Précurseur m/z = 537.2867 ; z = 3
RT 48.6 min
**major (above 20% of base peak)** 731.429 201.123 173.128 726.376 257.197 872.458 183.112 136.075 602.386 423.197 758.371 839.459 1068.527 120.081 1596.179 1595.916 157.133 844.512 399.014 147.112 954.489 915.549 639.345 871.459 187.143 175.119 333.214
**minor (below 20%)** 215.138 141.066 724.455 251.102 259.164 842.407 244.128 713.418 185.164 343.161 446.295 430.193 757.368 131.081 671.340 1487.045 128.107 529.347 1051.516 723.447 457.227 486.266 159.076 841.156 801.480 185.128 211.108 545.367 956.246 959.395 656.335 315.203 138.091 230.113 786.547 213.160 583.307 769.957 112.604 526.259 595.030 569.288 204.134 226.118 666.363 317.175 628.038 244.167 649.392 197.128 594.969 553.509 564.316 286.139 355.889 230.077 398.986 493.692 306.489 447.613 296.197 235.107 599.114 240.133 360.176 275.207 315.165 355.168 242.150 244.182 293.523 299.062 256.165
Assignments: y1 = 147.112 | y2 = 275.207 | y5 = 639.345 | y6 = 726.376 | y7 = 839.459 | y8 = 954.489 | y9 = 1068.527 | y2-18 = 257.197 | y9-17^2+ = 526.259 | b2-18 = 211.108 | a2 = 201.123 | internal SLN = 315.165 | internal LND = 343.161 | internal SLND = 430.193 | imm. Y = 136.075
Rank 1: EVISLNDLSSYNKK
Certainty: confident
Modifications: none; Theoretical neutral mass: 1608.8359 Da; Mass error: +1.5 ppm; Share of listed intensity explained: 27%; Cleavages seen: 7 of 13; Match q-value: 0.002; Precursor neutral mass: 1608.838 Da
Likely also present: ASAIEGVLSVK, charge 2, m/z 537.31; its peaks: b2 = 159.076 | b3 = 230.113 | y3 = 333.214 | y4 = 446.295 | y5 = 545.367 | y6 = 602.386 | y7 = 731.429 | y8 = 844.512 | y9 = 915.549

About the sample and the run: The sample comes from Schistosoma mansoni. The sample: material: esophageal fragment of adult worm; time: adult, 45 days after mouse infection. Peptides were produced with trypsin as the protease. Instrument for these spectra: Q Exactive HF.